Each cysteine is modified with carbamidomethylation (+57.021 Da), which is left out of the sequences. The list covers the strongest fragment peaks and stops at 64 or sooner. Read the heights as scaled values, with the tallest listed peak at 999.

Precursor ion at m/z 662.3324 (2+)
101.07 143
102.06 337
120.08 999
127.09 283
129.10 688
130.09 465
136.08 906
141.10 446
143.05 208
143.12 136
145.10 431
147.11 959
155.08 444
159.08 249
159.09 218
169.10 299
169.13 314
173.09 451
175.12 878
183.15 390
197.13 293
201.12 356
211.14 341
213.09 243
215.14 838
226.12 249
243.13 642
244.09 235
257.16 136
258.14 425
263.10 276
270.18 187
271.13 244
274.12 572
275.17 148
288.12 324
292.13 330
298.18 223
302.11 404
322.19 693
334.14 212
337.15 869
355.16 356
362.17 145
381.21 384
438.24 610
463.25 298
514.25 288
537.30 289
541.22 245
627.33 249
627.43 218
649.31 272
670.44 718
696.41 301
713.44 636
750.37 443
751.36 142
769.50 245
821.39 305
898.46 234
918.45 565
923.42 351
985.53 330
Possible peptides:
  [-17.0265]-QAATADFVVYQK: 99%
Modifications: cyclisation to pyroglutamate on the N-terminus; Chemical formula: C61H90N14O19; Share of listed intensity explained: 35%; Protein: Serine hydroxymethyltransferase (PTTT1_LOCUS3759, A0A8J9SY72); Organism: Phaeodactylum tricornutum; Order not fixed by the main ion series: Q1-T4, F7-V8
Interpreted peaks: 147.11 [y1], 275.17 [y2], 438.24 [y3], 537.30 [y4], 898.46 [y7], 355.16 [b4], 541.22 [b6], 129.10 [y1-H2O], 130.09 [y1-NH3], 257.16 [y2-H2O], 258.14 [y2-NH3], 337.15 [b4-H2O], 155.08 [a2], 226.12 [a3], 288.12 [internal-TAD], 334.14 [internal-ADF], 362.17 [internal-DFV], 101.07 [imm Q], 120.08 [imm F], 136.08 [imm Y]
Apparently also in the isolation window: LPISTDVTELPATGEGASTK (3+), giving 211.14 [b2], 463.25 [y5], 649.31 [y7], 821.39 [y9], 918.45 [y10]

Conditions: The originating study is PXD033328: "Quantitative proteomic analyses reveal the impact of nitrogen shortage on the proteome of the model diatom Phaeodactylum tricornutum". Sampled organism(s): Phaeodactylum tricornutum. Sample details: strain: Pt1 CCMP2561; material: cells; time: 7 days. Proteolysis: trypsin. Fragment spectra were generated by HCD and measured on Q Exactive HF.